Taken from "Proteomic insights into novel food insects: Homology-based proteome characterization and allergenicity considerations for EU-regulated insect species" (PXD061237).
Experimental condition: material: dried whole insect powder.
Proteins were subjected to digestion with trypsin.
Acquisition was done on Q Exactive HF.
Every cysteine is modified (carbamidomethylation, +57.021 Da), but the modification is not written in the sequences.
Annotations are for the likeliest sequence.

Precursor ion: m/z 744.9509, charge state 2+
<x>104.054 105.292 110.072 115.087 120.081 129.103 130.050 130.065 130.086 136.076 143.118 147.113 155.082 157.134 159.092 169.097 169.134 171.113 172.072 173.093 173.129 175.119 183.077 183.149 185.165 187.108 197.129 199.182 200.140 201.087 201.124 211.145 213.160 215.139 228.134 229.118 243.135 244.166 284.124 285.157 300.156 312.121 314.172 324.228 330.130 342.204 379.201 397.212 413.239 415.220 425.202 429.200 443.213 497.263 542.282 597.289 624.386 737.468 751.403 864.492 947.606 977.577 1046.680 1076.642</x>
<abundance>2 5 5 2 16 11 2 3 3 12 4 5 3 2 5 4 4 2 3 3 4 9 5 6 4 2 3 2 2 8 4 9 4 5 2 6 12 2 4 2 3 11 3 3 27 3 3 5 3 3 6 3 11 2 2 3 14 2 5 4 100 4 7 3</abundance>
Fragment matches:
169.097,int(PA)
169.134,int(VP-CO)
173.093,a2+
175.119,y1+
183.077,b2-H2O+
183.149,int(PL-CO)
185.165,int(LV-CO)
197.129,int(VP)
201.087,b2+
211.145,int(PL)
213.160,int(LV)
215.139,int(EL-CO)
243.135,int(EL)
312.121,b3-H2O+
314.172,int(AEL)
324.228,int(PLL)
330.130,b3+
342.204,int(ELV)
413.239,int(AELV)
415.220,a4+
425.202,b4-H2O+
443.213,b4+
542.282,b5+
624.386,y6+
737.468,y7+
947.606,y9+
1046.680,y10+
Suggested sequence: EAELVPLLPLPAAR (very strong)
PTMs: none
Elemental formula: C69H117N17O19
Calculated mass: 1487.8712 Da
Explained intensity: 64%
Backbone bonds with an ion: 7 of 13
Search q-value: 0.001
Source protein: Cuticle protein NCP14.9 (A0A3Q8CR93)
Protein positions: 245-258
Measured neutral mass: 1487.887 Da
Order not fixed by the main ion series: E1-A2, P6-L7, P9-A13